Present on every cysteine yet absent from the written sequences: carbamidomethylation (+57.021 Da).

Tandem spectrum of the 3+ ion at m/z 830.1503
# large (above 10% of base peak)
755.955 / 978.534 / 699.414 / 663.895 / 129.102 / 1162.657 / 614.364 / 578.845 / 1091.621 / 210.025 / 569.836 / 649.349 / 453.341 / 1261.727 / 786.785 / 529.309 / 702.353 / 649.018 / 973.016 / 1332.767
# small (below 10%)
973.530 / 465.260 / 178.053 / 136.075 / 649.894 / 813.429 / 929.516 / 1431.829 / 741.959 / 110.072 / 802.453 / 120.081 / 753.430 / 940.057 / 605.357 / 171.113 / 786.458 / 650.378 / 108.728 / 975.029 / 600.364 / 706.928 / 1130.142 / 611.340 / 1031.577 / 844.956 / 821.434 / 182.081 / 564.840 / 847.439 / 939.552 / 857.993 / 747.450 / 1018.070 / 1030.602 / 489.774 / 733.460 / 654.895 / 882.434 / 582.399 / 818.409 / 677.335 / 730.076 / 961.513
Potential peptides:
  GGKRTSDKVKVAVAIPNRPPDAVL (prob. 90%)
PTMs: none; Molecular formula: C109H190N34O32; Calculated monoisotopic mass: 2487.4285 Da; Precursor error: +0.2 ppm; Matched intensity: 66%; Bond coverage: 9 of 23; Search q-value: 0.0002; Source protein: Peroxisomal multifunctional enzyme type 2 (HSD17B4, P51659); Position in protein: 470-493
Labelled peaks: 171.11 internal VA; 465.26 b9^2; 489.77 y9^2; 529.31 b10^2; 569.84 b11-H2O^2; 578.85 b11^2; 605.36 b12-H2O^2; 611.34 y6; 614.36 b12^2; 654.90 b13-H2O^2; 663.90 b13^2; 677.34 internal PNRPPD; 699.41 b14^2; 702.35 b7; 747.45 b15-NH3^2; 755.96 b15^2; 813.43 b8-NH3; 929.52 b9; 939.55 b18^2; 940.06 b18^2+i; 961.51 y9-NH3; 978.53 y9; 1091.62 y10; 1162.66 y11; 1261.73 y12; 1332.77 y13; 1431.83 y14

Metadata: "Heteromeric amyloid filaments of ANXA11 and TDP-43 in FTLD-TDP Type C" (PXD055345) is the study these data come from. This one is from Homo sapiens. Conditions of this sample: material: prefrontal cortex, sarkosyl-insoluble filament extract; clinical group: FTLD-TDP type C; extract: sarkosyl-insoluble, chymotrypsin digest; fraction: 4. Protease for the digest: chymotrypsin. Instrument: Q Exactive Plus (fragmentation by HCD).